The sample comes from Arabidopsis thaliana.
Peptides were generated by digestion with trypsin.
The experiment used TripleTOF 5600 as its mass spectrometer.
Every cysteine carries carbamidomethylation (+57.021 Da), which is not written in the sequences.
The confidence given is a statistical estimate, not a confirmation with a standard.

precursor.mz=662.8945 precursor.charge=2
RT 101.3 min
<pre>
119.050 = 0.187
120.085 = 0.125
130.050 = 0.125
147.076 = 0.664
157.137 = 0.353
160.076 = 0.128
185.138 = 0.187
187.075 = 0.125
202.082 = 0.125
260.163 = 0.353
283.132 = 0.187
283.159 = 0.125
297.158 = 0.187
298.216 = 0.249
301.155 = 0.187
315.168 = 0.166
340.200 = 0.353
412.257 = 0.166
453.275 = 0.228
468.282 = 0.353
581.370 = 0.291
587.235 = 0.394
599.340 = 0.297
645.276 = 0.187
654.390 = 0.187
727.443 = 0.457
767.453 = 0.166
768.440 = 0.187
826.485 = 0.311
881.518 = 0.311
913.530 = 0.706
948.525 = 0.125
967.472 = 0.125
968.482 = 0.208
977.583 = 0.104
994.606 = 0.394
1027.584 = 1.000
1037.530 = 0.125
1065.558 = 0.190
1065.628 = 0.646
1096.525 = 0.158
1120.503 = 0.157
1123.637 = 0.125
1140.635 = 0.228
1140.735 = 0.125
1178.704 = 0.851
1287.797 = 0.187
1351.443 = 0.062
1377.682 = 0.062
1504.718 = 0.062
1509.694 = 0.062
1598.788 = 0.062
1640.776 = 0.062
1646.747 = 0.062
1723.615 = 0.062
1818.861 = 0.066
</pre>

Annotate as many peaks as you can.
{"y1": 147.08, "y2": 260.16, "y5": 599.34, "y6": 727.44, "y8": 913.53, "y9": 1027.58, "b3": 298.22, "b4": 412.26, "b10": 1065.63, "b11": 1178.70, "y1-NH3": 130.05, "y10-NH3": 1123.64, "p-NH3++": 654.39, "internal NS": 202.08, "internal LNS-H2O": 297.16, "internal LNS": 315.17, "internal KPEL": 468.28}

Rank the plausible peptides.
AILNSVKPELLQ - very strong

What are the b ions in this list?
b3, b4, b10 and b11.